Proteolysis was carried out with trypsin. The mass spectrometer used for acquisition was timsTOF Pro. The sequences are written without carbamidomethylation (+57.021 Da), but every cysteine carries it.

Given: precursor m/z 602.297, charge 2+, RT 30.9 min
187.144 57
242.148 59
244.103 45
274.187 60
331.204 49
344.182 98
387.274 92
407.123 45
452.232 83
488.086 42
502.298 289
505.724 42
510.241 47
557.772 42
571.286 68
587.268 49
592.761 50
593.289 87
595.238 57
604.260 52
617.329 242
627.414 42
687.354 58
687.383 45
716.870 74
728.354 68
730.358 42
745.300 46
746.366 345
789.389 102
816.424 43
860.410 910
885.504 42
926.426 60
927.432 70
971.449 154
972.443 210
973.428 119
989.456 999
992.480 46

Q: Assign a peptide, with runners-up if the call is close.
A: TLEQDDVEVR
How sure: 99%

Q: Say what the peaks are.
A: y8 (989.456), y7 (860.410), y4 (502.298), y5 (617.329), y8-18 (971.449), b3 (344.182), prec-18^2 (593.289), y2 (274.187), a2 (187.144), b5 (587.268)

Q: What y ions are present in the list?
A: y2, y4, y5, y7 and y8.